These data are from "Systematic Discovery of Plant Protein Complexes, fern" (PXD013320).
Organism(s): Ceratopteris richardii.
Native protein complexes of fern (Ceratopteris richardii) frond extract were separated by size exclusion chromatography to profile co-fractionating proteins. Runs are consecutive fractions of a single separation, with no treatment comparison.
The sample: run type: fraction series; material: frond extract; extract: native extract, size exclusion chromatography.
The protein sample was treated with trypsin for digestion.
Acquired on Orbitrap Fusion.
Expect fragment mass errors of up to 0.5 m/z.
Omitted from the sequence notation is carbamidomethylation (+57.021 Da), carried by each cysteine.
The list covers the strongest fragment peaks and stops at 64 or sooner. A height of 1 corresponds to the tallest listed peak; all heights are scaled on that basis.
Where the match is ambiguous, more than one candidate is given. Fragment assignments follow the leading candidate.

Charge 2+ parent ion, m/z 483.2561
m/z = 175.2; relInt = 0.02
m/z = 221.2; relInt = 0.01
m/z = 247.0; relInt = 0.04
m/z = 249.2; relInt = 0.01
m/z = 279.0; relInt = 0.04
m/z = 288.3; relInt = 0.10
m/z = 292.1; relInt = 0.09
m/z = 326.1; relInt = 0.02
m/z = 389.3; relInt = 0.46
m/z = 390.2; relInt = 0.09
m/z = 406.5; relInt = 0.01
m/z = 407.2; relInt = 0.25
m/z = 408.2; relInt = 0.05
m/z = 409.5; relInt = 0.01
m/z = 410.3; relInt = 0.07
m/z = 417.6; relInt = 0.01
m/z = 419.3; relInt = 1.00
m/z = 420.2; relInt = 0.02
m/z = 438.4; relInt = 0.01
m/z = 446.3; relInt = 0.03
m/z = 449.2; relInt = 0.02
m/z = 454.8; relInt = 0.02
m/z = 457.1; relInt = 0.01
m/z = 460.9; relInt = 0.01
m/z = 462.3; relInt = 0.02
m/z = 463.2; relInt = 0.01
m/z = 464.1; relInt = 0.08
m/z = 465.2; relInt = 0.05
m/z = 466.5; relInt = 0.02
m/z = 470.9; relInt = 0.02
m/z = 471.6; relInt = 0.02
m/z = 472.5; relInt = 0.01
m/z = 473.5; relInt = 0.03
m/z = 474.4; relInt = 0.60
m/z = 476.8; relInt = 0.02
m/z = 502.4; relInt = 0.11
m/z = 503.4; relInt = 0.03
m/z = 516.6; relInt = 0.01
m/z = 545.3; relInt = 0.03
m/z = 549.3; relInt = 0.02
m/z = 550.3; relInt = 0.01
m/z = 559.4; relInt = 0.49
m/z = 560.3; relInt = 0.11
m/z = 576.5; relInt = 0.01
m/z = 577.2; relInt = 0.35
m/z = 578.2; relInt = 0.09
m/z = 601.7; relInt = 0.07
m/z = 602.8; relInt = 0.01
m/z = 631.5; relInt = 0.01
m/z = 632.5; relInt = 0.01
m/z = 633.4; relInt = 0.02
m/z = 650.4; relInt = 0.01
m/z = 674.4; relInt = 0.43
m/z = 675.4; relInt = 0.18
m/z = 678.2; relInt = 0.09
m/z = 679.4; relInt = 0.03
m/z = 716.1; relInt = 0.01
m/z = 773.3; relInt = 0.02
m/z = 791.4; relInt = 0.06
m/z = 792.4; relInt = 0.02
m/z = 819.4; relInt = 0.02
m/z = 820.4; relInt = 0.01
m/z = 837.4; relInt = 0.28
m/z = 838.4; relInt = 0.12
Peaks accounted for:
- y1 +R, 175.2
- y2 +L, 288.3
- y3 +T, 389.3
- y4 +I, 502.4
- y5 +G, 559.4
- y6 +D, 674.4
- y7 +Y, 837.4
- y7 2+, 419.3
- y8 2+ +A, 454.8
- b3 +GAY, 292.1
- b4 +D, 407.2
- b5 +G, 464.1
- b6 +I, 577.2
- b7 +T, 678.2
- b8 +L, 791.4
- y7-H2O, 819.4
- y7-H2O 2+, 410.3
- b8-H2O, 773.3
- precursor-H2O 2+, 474.4
- y3 isotope, 390.2
- b4 isotope, 408.2
- y4 isotope, 503.4
- y5 isotope, 560.3
- b6 isotope, 578.2
- y6 isotope, 675.4
- b7 isotope, 679.4
- b8 isotope, 792.4
- y7 isotope, 838.4
Shortlist:
1. GAYDGITLR	firm, 99%
PTMs: none; Elemental formula: C42H68N12O14; Calculated monoisotopic mass: 964.4978 Da; Error: -0.2 ppm; Bond coverage: 8 of 8; Measured neutral mass: 964.498 Da